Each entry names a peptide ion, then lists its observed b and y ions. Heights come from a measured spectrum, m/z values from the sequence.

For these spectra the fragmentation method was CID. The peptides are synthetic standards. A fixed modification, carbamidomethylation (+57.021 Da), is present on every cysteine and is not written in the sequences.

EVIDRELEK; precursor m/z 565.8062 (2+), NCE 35
229.118;24.7 "b(2)"
276.155;12.5 "y(2)"
337.695;17.6 "y(5)++"
342.202;1.8 "b(3)"
389.239;33.5 "y(3)"
395.209;6.1 "y(6)++"
451.751;47.9 "y(7)++"
457.229;16.0 "b(4)"
492.753;0.9 "b(8)++"
501.285;40.7 "y(8)++"
518.282;7.0 "y(4)"
613.330;6.5 "b(5)"
674.383;81.3 "y(5)"
742.373;34.0 "b(6)"
789.410;40.5 "y(6)"
855.457;45.8 "b(7)"
902.494;52.9 "y(7)"
984.500;100.0 "b(8)"
1001.563;2.2 "y(8)"

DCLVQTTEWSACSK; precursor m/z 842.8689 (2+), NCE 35
234.145;0.1 "y(2)"
276.065;11.1 "b(2)"
389.149;37.3 "b(3)"
394.175;18.5 "y(3)"
465.213;18.9 "y(4)"
488.217;41.5 "b(4)"
535.235;0.3 "y(9)++"
552.245;50.8 "y(5)"
599.264;1.7 "y(10)++"
616.276;14.2 "b(5)"
648.798;0.4 "y(11)++"
705.340;1.2 "y(12)++"
717.324;14.1 "b(6)"
738.324;48.2 "y(6)"
785.355;4.1 "y(13)++"
818.371;7.8 "b(7)"
867.367;25.4 "y(7)"
947.414;18.2 "b(8)"
968.414;32.3 "y(8)"
1069.462;56.1 "y(9)"
1133.493;27.1 "b(9)"
1197.521;100.0 "y(10)"
1220.525;14.8 "b(10)"
1291.562;9.1 "b(11)"
1296.589;26.2 "y(11)"
1409.673;8.1 "y(12)"
1451.593;8.6 "b(12)"
1538.625;2.4 "b(13)"

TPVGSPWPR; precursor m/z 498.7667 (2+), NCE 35
175.119;2.7 "y(1)"
199.108;14.9 "b(2)"
272.172;9.4 "y(2)"
278.156;6.5 "y(4)++"
298.176;26.0 "b(3)"
321.672;4.3 "y(5)++"
350.182;0.4 "y(6)++"
355.198;7.4 "b(4)"
399.716;8.0 "y(7)++"
442.230;19.1 "b(5)"
448.243;81.6 "y(8)++"
458.251;4.1 "y(3)"
539.282;0.6 "b(6)"
555.304;58.5 "y(4)"
642.336;21.6 "y(5)"
699.357;100.0 "y(6)"
725.362;3.6 "b(7)"
798.426;47.7 "y(7)"
822.414;0.8 "b(8)"
895.478;1.6 "y(8)"

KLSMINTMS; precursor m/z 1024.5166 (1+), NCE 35
329.218;1.7 "b(3)"
338.138;0.3 "y(3)"
452.181;1.0 "y(4)"
460.259;4.4 "b(4)"
565.265;1.9 "y(5)"
573.343;22.1 "b(5)"
687.386;12.4 "b(6)"
696.305;1.5 "y(6)"
783.338;2.9 "y(7)"
788.433;22.5 "b(7)"
896.422;3.2 "y(8)"
919.474;100.0 "b(8)"

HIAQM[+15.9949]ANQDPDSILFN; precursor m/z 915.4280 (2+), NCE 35
280.129;4.6 "y(2)"
322.187;1.6 "b(3)"
393.213;10.8 "y(3)"
450.246;2.9 "b(4)"
506.297;2.5 "y(4)"
513.227;1.6 "b(9)++"
593.329;4.0 "y(5)"
597.281;5.3 "b(5)"
619.267;3.5 "b(11)++"
662.783;3.0 "b(12)++"
668.318;11.5 "b(6)"
708.356;2.4 "y(6)"
719.325;20.9 "b(13)++"
775.867;67.6 "b(14)++"
782.361;10.5 "b(7)"
805.409;24.8 "y(7)"
849.401;100.0 "b(15)++"
1025.447;28.9 "b(9)"
1048.495;4.0 "y(9)"
1122.500;2.5 "b(10)"
1162.537;5.7 "y(10)"
1233.575;2.2 "y(11)"
1237.527;6.0 "b(11)"
1324.559;5.5 "b(12)"
1380.610;1.7 "y(12)"
1437.643;31.6 "b(13)"
1508.669;0.5 "y(13)"
1550.727;15.7 "b(14)"
1579.706;0.8 "y(14)"

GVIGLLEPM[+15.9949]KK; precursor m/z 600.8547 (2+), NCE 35
270.181;4.3 "b(3)"
275.208;2.8 "y(2)"
324.673;0.2 "y(5)++"
327.203;21.3 "b(4)"
381.215;3.0 "y(6)++"
422.243;3.1 "y(3)"
437.757;4.9 "y(7)++"
440.287;24.5 "b(5)"
466.268;45.4 "y(8)++"
519.296;60.1 "y(4)"
522.810;100.0 "y(9)++"
553.371;13.6 "b(6)"
572.344;5.6 "y(10)++"
648.339;32.3 "y(5)"
682.413;13.3 "b(7)"
761.423;66.1 "y(6)"
779.466;0.6 "b(8)"
874.507;13.2 "y(7)"
926.502;2.1 "b(9)"
931.528;35.9 "y(8)"
1044.612;6.0 "y(9)"
1054.597;3.9 "b(10)"

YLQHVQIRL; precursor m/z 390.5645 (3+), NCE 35
132.102;0.4 "y(1)"
201.147;0.1 "y(3)++"
265.176;0.4 "y(4)++"
271.640;1.1 "b(4)++"
277.155;25.1 "b(2)"
288.203;5.9 "y(2)"
314.711;6.8 "y(5)++"
321.174;2.0 "b(5)++"
383.240;16.5 "y(6)++"
385.203;0.1 "b(6)++"
401.287;7.9 "y(3)"
405.213;0.8 "b(3)"
447.269;100.0 "y(7)++"
503.811;61.5 "y(8)++"
519.796;3.0 "b(8)++"
529.346;13.0 "y(4)"
542.272;4.9 "b(4)"
628.414;5.5 "y(5)"
641.341;0.4 "b(5)"
765.473;2.2 "y(6)"
769.399;0.1 "b(6)"
893.532;0.1 "y(7)"

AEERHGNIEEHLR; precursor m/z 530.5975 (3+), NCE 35
175.119;6.8 "y(1)"
201.087;8.4 "b(2)"
213.135;4.3 "y(3)++"
277.656;1.6 "y(4)++"
288.203;11.0 "y(2)"
312.148;5.7 "b(5)++"
330.130;1.8 "b(3)"
340.659;8.2 "b(6)++"
342.177;3.9 "y(5)++"
397.681;85.0 "b(7)++"
398.719;15.6 "y(6)++"
425.262;32.3 "y(3)"
454.223;48.8 "b(8)++"
455.741;5.8 "y(7)++"
484.251;18.0 "y(8)++"
486.231;11.3 "b(4)"
518.744;100.0 "b(9)++"
552.781;9.8 "y(9)++"
554.305;48.5 "y(4)"
583.265;19.3 "b(10)++"
623.290;23.6 "b(5)"
630.831;23.2 "y(10)++"
651.795;18.0 "b(11)++"
680.311;6.7 "b(6)"
683.347;70.6 "y(5)"
695.353;70.7 "y(11)++"
708.337;17.0 "b(12)++"
759.874;11.6 "y(12)++"
794.354;11.4 "b(7)"
796.431;18.2 "y(6)"
907.438;3.6 "b(8)"
910.474;3.9 "y(7)"
967.496;4.9 "y(8)"
1036.481;2.2 "b(9)"
1104.554;0.4 "y(9)"
1165.523;1.7 "b(10)"
1302.582;0.1 "b(11)"

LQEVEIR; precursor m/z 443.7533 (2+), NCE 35
175.119;1.9 "y(1)"
242.150;39.8 "b(2)"
288.203;11.2 "y(2)"
371.193;10.3 "b(3)"
387.211;9.0 "y(6)++"
417.246;8.7 "y(3)"
470.261;3.8 "b(4)"
516.314;17.9 "y(4)"
599.304;4.5 "b(5)"
645.357;100.0 "y(5)"
712.388;1.1 "b(6)"
773.415;2.2 "y(6)"

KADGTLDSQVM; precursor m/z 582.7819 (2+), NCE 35
200.139;0.8 "b(2)"
237.121;0.3 "b(5)++"
249.127;16.4 "y(2)"
293.663;0.1 "b(6)++"
315.166;6.0 "b(3)"
351.177;0.3 "b(7)++"
372.188;0.9 "b(4)"
377.185;2.2 "y(3)"
394.693;1.0 "b(8)++"
458.722;14.5 "b(9)++"
464.217;7.0 "y(4)"
473.235;8.3 "b(5)"
508.256;100.0 "b(10)++"
579.244;0.1 "y(5)"
586.320;0.6 "b(6)"
692.328;4.0 "y(6)"
701.346;14.1 "b(7)"
788.378;5.2 "b(8)"
793.376;0.5 "y(7)"
850.398;1.6 "y(8)"
916.437;50.8 "b(9)"
965.424;2.0 "y(9)"
1015.505;54.3 "b(10)"
1036.462;0.1 "y(10)"

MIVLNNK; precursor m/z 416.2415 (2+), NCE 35
147.113;0.4 "y(1)"
245.132;34.4 "b(2)"
261.156;0.5 "y(2)"
294.179;0.8 "y(5)++"
344.200;7.7 "b(3)"
350.721;0.7 "y(6)++"
375.199;5.3 "y(3)"
457.284;1.8 "b(4)"
488.283;16.2 "y(4)"
571.327;0.7 "b(5)"
587.351;100.0 "y(5)"
685.370;0.4 "b(6)"
700.435;8.7 "y(6)"